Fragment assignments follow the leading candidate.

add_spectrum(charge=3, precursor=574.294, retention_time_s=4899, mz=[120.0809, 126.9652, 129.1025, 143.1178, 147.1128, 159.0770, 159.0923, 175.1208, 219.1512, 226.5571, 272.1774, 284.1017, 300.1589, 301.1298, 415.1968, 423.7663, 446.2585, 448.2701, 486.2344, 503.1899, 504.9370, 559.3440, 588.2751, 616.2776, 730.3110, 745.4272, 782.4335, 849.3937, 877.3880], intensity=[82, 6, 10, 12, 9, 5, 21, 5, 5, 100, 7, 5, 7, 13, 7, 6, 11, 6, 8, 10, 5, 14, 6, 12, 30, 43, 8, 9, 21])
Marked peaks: y1 +K 147.11, y4 +DAI 446.26, y5 +I 559.34, y6 +W 745.43, b2 +YH 301.13, b4 +SD 503.19, b5 +I 616.28, b6 +N 730.31, b7 +F 877.39, y1-H2O 129.10, a5 588.28, a7 849.39, internal-WID 415.20, internal-WIDA 486.23, imm(F) 120.08, imm(W) 159.09
Candidate: YHSDINFVWIDAIK
Confidence in the match: 99%
Lower-ranked matches: n/a
Modified residues: none; Chemical formula: C82H117N19O22; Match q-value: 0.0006; From protein: protein disulfide-isomerase (FOMPIDRAFT_1022334, S8EKF3); Residues: 278-291; Residues the ladder does not order: Y1-H2, S3-D4, D11-I13

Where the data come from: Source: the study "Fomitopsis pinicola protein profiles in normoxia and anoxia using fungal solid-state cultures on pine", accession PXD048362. The biological source of the sample is Fomitopsis pinicola. Protein digestion was performed with trypsin. Spectra were acquired on Orbitrap Exploris 480.